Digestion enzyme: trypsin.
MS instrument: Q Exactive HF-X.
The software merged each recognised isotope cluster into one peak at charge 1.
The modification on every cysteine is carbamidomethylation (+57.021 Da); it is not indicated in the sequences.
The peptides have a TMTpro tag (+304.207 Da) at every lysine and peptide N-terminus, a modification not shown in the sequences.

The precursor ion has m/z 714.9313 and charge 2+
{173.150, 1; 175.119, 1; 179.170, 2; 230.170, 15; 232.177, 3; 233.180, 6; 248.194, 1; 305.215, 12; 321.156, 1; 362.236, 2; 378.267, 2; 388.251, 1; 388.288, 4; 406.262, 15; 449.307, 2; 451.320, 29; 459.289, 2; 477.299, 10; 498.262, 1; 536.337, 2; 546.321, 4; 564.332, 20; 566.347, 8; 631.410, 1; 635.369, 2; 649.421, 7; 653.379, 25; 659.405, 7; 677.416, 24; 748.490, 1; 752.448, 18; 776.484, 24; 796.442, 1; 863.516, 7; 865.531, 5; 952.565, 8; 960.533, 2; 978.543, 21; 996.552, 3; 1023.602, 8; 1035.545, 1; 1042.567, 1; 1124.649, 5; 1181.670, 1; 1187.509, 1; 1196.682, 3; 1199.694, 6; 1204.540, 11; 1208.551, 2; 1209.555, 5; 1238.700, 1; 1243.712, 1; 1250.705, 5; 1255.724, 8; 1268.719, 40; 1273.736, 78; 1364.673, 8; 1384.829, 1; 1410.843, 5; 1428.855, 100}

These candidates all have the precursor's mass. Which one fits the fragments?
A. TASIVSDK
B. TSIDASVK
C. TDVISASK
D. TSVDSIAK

Best fit: A

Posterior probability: 99%
Labelled peaks:
ion	m/z
tag ion	305.215
a1	378.267
b1	406.262
a2	449.307
y1	451.320
b2-H2O	459.289
b2	477.299
a3	536.337
b3-H2O	546.321
b3	564.332
y2	566.347
y3-H2O	635.369
a4	649.421
y3	653.379
b4-H2O	659.405
b4	677.416
a5	748.490
y4	752.448
b5	776.484
b6	863.516
y5	865.531
y6	952.565
b7-H2O	960.533
b7	978.543
y7	1023.602
parent	1428.855